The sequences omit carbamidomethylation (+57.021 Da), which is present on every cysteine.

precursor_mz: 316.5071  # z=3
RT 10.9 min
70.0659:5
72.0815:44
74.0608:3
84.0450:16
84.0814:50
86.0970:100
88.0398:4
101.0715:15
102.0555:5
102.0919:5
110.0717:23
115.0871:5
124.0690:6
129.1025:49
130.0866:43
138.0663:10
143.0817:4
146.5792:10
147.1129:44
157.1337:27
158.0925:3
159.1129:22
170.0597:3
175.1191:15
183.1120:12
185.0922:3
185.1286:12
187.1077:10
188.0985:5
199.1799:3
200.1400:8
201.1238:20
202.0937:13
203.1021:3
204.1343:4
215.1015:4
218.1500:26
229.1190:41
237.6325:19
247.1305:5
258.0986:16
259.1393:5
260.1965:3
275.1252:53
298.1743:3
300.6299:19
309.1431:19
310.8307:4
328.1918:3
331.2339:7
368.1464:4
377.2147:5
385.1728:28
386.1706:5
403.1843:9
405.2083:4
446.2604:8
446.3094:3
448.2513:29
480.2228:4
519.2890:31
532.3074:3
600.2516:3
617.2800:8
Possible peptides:
1. HHQVDLAK [99%]
Elemental formula: C41H66N14O12 | Precursor error: +1.1 ppm | Share of listed intensity explained: 75% | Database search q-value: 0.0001 | Protein: Aspartate--tRNA ligase, cytoplasmic (dars-1, Q03577) | Protein positions: 474-481 | Organism: Caenorhabditis elegans | Order not fixed by the main ion series: none
Peak labels:
y1 147.1129
y1^2 74.0608
y2 218.1500
y3 331.2339
y4 446.2604
b2 275.1252
b2^2 138.0663
b3 403.1843
b3^2 202.0937
b5 617.2800
b5^2 309.1431
y1-18 129.1025
y1-17 130.0866
y2-18 200.1400
y2-17 201.1238
y6-18^2 328.1918
b3-18 385.1728
b5-17 600.2516
b5-17^2 300.6299
a2 247.1305
precursor-17^3 310.8307
int(LA-28) 157.1337
int(LA) 185.1286
int(VD-28) 187.1077
int(VD) 215.1015
int(DL) 229.1190
int(HQVD) 480.2228
V immonium 72.0815
Q-17 immonium 84.0450
K-17 immonium 84.0814
L/I immonium 86.0970
D immonium 88.0398
Q immonium 101.0715
H immonium 110.0717

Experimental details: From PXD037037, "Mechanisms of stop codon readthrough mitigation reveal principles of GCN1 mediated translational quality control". Species in the dataset: Caenorhabditis elegans and Homo sapiens. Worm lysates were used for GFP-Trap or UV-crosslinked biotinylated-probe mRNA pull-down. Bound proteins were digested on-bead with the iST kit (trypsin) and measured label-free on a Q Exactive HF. The enzyme used for digestion was trypsin. Recorded with HCD fragmentation (instrument: Q Exactive HF).